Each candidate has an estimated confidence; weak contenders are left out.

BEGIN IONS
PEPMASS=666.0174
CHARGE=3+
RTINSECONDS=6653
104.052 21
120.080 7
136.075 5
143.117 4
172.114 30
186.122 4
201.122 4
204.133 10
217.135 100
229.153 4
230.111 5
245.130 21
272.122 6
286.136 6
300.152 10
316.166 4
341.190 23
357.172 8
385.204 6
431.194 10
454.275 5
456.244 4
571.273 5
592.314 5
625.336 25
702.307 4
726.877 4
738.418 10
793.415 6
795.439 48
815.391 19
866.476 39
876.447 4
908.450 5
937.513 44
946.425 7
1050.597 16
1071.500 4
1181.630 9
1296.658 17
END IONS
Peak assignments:
104.052: imm. M
186.122: y(2)-H2O
204.133: y(2)
217.135: a(2)
245.130: b(2)
272.122: internal GVD
286.136: internal DLG
300.152: internal IAD
316.166: b(3)
341.190: y(3)
357.172: internal ADLG
385.204: internal DLGV
431.194: b(4)
454.275: y(4)
625.336: y(6)
726.877: y(15)^2
738.418: y(7)
795.439: y(8)
815.391: b(8)
866.476: y(9)
876.447: y(18)^2
937.513: y(10)
946.425: b(9)
1050.597: y(11)
1181.630: y(12)
1296.658: y(13)
Call: MIADLGVDMLAAGIGNIHGK
Confidence: very high, 99%
Chemical formula: C86H146N24O26S2 | Calculated monoisotopic mass: 1995.0282 Da | Mass error: +1.1 ppm | Matched intensity: 84% | Backbone bonds with an ion: 15 of 19 | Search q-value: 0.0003 | Protein: Fructose-bisphosphate aldolase (fba_4, A0ABZ0U9V9) | Organism: Blautia producta | Neutral mass: 1995.030 Da | Residues the ladder does not order: M1-I2, G6-V7, G15-N16, G19-K20

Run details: organism=Blautia producta ATCC 27340 = DSM 2950. Experimental condition: strain: DSM 2950; genome: CP039126; material: cells; time: exponential phase; medium: YCFA; extract: low-molecular-weight fraction, basic depletion (ACN/TEAB). The proteins underwent trypsin digestion. Precursors were fragmented using HCD.